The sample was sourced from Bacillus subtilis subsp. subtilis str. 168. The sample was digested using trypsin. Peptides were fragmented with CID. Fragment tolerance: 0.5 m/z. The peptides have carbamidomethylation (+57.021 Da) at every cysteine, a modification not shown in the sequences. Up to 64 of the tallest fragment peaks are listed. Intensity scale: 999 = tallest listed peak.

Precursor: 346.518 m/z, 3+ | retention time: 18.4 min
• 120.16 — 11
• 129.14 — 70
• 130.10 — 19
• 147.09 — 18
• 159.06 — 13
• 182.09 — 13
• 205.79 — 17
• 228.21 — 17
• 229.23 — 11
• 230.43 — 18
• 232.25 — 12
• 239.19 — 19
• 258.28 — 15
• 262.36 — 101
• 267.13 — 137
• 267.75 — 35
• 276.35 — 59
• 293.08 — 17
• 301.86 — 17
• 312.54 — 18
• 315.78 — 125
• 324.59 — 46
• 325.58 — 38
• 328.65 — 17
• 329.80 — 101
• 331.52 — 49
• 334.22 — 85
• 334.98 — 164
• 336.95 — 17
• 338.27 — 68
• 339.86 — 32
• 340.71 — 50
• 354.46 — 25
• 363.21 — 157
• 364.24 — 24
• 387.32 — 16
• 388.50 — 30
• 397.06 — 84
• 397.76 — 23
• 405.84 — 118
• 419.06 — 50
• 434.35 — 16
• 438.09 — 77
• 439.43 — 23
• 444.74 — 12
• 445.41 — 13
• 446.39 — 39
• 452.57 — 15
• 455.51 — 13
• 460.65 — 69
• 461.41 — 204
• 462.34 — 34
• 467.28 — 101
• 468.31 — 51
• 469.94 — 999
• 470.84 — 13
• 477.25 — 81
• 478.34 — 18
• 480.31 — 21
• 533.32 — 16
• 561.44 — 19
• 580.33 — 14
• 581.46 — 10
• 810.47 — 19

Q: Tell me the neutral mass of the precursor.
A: M = (m/z − 1.00728) × 3 = 1036.532 Da.

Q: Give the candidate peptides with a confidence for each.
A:
1) VKWFNSEK (0.99)

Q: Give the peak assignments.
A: y1-H2O at 129.14, y2 at 276.35, b5++ at 338.27, precursor-H2O+++ at 340.71, y3 at 363.21, y3 13C at 364.24, y6++ at 405.84, b7++ at 446.39, y7++ at 469.94, y4 at 477.25, y4 13C at 478.34

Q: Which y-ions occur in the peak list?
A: y2, y3, y4, y6 and y7.